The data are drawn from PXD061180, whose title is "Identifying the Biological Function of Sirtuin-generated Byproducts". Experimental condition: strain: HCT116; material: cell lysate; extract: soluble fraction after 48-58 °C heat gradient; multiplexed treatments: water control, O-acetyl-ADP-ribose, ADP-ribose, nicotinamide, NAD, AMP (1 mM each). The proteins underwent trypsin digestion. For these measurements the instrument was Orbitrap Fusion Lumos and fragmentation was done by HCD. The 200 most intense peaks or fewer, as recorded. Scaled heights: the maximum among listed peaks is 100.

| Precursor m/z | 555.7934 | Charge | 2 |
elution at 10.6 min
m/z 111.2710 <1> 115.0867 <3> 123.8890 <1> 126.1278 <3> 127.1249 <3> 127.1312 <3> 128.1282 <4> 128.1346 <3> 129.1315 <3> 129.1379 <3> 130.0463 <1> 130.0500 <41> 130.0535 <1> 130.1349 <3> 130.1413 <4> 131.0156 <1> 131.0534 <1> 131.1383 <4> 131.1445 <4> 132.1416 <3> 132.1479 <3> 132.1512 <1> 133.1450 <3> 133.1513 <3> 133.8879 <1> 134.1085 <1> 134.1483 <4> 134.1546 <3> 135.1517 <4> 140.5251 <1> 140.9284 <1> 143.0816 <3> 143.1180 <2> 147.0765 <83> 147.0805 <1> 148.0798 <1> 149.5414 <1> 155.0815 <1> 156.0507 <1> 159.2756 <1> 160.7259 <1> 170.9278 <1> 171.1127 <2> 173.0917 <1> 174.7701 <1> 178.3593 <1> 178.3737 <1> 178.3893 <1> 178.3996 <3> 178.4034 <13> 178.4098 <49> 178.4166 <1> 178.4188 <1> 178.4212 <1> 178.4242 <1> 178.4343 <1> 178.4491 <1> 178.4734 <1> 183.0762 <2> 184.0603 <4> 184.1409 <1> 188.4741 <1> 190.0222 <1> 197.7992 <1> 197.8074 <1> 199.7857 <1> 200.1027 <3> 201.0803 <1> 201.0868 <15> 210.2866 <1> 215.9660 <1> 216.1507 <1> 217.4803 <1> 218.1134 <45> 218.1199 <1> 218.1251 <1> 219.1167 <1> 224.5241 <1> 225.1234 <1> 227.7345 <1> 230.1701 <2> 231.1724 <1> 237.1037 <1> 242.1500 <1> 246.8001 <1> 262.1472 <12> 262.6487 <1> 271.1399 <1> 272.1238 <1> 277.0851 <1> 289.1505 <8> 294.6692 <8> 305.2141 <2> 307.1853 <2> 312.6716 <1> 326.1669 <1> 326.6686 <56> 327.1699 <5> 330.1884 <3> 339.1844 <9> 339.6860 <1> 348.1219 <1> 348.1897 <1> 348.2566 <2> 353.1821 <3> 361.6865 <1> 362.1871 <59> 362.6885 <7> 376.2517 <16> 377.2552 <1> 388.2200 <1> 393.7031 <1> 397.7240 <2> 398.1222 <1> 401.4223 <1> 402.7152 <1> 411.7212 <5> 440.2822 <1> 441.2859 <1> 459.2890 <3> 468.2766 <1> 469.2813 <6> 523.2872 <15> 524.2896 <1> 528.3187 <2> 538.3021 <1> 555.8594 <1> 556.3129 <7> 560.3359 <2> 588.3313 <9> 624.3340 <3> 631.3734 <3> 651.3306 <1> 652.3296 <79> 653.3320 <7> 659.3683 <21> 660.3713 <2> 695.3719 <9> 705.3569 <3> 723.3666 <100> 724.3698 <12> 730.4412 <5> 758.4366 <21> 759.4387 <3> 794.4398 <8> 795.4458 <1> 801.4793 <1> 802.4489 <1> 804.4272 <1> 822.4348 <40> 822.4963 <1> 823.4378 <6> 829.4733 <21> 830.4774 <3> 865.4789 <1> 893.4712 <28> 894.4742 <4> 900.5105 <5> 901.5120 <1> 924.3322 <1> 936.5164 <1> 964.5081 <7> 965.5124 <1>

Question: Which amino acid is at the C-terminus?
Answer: That is glutamine (Q).

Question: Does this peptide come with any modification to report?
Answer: Yes, the peptide carries a TMTpro tag on the N-terminus and oxidation on M2.

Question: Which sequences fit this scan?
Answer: [TMTpro]-AM[Oxidation]EAVAAQ
Match confidence: 99%

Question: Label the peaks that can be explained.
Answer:
  147.0765 y1 +Q
  218.1134 y2 +A
  289.1505 y3 +A
  388.2200 y4 +V
  376.2517 b1 +[TMTpro]-A
  523.2872 b2 +M[Oxidation]
  652.3296 b3 +E
  723.3666 b4 +A
  822.4348 b5 +V
  893.4712 b6 +A
  964.5081 b7 +A
  200.1027 y2-H2O
  201.0868 y2-NH3
  271.1399 y3-H2O
  272.1238 y3-NH3
  459.2890 b2-CH4SO
  588.3313 b3-CH4SO
  659.3683 b4-CH4SO
  705.3569 b4-H2O
  758.4366 b5-CH4SO
  804.4272 b5-H2O
  829.4733 b6-CH4SO
  900.5105 b7-CH4SO
  348.2566 a1
  624.3340 a3
  695.3719 a4
  794.4398 a5
  865.4789 a6
  936.5164 a7
  115.0867 AA-CO internal
  143.0816 AA internal
  143.1180 AV-CO internal
  171.1127 AV internal
  242.1500 AVA internal
  277.0851 M[Oxidation]E internal
  348.1219 M[Oxidation]EA internal
  305.2141 tag ion
  126.1278 reporter
  127.1249 reporter
  127.1312 reporter
  128.1282 reporter
  128.1346 reporter
  129.1315 reporter
  129.1379 reporter
  130.1349 reporter
  130.1413 reporter
  131.1383 reporter
  131.1445 reporter
  132.1416 reporter
  132.1479 reporter
  132.1512 reporter
  133.1450 reporter
  133.1513 reporter
  134.1483 reporter
  134.1546 reporter
  135.1517 reporter
  148.0798 y1 13C
  219.1167 y2 13C
  377.2552 b1 13C
  524.2896 b2 13C
  653.3320 b3 13C
  660.3713 b4-CH4SO 13C
  724.3698 b4 13C
  759.4387 b5-CH4SO 13C
  795.4458 a5 13C
  823.4378 b5 13C
  830.4774 b6-CH4SO 13C
  894.4742 b6 13C
  901.5120 b7-CH4SO 13C
  965.5124 b7 13C

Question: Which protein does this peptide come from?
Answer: Phosphoglycerate mutase 2 (PGAM2, P15259), residues 242 to 249 (shared; other genes: 1).

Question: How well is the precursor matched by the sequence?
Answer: The calculated value is m/z 555.7929, and the resulting error is +1.0 ppm.

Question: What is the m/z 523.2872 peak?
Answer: The peak at m/z 523.2872 is assigned to b2, which represents the first 2 residues (AM), charge 1+.

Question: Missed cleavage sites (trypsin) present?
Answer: No missed sites.